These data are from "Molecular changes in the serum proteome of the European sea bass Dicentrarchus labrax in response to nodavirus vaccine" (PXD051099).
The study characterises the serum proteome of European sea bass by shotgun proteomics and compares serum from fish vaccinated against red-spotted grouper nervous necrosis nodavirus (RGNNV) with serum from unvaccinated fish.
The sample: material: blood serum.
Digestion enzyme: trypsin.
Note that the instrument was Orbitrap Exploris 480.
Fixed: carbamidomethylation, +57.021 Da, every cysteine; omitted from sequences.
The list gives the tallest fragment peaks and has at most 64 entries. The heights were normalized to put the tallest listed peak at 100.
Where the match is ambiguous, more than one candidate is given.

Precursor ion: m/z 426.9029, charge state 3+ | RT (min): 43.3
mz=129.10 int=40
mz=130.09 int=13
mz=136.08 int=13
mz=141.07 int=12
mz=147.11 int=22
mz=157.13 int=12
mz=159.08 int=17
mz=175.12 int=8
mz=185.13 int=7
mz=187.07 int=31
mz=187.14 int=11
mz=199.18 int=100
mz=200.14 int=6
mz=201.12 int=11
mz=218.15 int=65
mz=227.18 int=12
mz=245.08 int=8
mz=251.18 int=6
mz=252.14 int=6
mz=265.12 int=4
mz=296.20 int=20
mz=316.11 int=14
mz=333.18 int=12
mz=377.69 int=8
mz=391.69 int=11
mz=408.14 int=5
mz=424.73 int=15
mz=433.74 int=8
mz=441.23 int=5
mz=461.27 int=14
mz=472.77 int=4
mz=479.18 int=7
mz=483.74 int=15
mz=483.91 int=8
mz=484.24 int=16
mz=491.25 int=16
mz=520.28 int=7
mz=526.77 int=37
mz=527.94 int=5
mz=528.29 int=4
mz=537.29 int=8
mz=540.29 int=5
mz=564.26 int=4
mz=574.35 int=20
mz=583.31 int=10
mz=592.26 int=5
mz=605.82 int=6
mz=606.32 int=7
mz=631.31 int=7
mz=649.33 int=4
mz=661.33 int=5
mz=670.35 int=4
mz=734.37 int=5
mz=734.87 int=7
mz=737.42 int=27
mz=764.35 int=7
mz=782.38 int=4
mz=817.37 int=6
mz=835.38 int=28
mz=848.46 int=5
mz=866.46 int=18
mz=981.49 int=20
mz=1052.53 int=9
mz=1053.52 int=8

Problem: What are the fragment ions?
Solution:
m/z 147.11: y1 +K
m/z 218.15: y2 +A
m/z 333.18: y3 +D
m/z 461.27: y4 +K
m/z 574.35: y5 +L
m/z 737.42: y6 +Y
m/z 866.46: y7 +E
m/z 433.74: y7++
m/z 981.49: y8 +D
m/z 491.25: y8++
m/z 1052.53: y9 +A
m/z 526.77: y9++
m/z 583.31: y10++ +I
m/z 227.18: b2 +LI
m/z 129.10: y1-H2O
m/z 130.09: y1-NH3
m/z 200.14: y2-H2O
m/z 201.12: y2-NH3
m/z 848.46: y7-H2O
m/z 424.73: y7-H2O++
m/z 199.18: a2
m/z 157.13: internal-IA-CO
m/z 159.08: internal-AD-CO
m/z 185.13: internal-IA
m/z 187.07: internal-AD
m/z 245.08: internal-DE
m/z 316.11: internal-ADE
m/z 408.14: internal-DEY
m/z 479.18: internal-ADEY
m/z 520.28: internal-YLKD
m/z 136.08: imm. Y

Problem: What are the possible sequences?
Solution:
#1 LIADEYLKDAK - secure, 99%

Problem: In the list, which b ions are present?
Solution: b2.

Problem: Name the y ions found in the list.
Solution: y1, y2, y3, y4, y5, y6, y7, y8, y9 and y10.

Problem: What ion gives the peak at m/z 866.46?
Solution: The ion observed at m/z 866.46 is y7. It represents the last 7 residues (EYLKDAK), charge 1+.